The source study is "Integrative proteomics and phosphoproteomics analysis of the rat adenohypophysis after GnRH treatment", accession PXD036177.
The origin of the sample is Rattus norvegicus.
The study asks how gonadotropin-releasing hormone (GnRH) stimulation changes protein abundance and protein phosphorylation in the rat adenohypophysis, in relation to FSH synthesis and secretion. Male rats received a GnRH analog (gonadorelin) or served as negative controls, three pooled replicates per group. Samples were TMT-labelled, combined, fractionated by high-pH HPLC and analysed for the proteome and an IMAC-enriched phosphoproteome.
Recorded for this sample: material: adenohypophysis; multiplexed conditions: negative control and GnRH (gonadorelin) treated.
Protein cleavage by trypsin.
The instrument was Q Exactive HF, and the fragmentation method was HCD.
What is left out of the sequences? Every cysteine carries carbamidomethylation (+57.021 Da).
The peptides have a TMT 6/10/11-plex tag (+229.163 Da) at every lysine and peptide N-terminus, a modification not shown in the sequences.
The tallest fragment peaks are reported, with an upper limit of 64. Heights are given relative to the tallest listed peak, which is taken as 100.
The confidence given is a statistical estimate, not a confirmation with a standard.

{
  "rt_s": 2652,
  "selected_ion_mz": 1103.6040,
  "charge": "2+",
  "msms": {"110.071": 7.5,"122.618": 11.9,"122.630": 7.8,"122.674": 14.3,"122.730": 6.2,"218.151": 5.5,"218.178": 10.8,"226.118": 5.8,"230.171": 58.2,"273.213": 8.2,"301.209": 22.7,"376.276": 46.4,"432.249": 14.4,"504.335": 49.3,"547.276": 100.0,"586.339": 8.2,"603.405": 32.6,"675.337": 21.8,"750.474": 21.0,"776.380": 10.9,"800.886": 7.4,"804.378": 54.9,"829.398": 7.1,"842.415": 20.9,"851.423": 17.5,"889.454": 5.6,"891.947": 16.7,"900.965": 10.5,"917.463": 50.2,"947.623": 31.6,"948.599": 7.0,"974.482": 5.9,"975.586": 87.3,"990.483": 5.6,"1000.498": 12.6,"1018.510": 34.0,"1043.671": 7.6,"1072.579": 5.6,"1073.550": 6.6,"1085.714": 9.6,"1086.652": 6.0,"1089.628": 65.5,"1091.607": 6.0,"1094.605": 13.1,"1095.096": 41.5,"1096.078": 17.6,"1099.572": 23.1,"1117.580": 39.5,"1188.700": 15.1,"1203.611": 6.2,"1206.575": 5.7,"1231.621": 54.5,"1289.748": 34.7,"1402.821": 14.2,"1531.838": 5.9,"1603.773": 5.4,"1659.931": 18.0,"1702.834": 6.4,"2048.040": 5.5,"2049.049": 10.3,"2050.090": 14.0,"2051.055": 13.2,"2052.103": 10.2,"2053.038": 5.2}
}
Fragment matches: 226.118: internal PQ, 230.171: whole tag, 273.213: a1, 301.209: b1, 376.276: y1, 432.249: b2, 504.335: y2, 547.276: b3, 586.339: y8-17(2+), 603.405: y3, 675.337: b4, 750.474: y4, 776.380: a5, 804.378: b5, 917.463: b6, 975.586: y6, 1000.498: b7-18, 1018.510: b7, 1089.628: y7, 1094.605: precursor-18(2+), 1095.096: precursor-17(2+), 1099.572: b8-18, 1117.580: b8, 1188.700: y8, 1231.621: b9, 1289.748: y9, 1402.821: y10, 1659.931: y12
Interpretation: AMDQEITVNPQFVQK (near certain)
Modifications: only the fixed ones | Theoretical neutral mass: 2205.1869 Da | Error: +3.0 ppm | Bonds covered: 13 of 14 | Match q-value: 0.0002 | From protein: COP9 signalosome complex subunit 3 (Cops3, Q68FW9) | Protein positions: 392-406 | Measured neutral mass: 2205.193 Da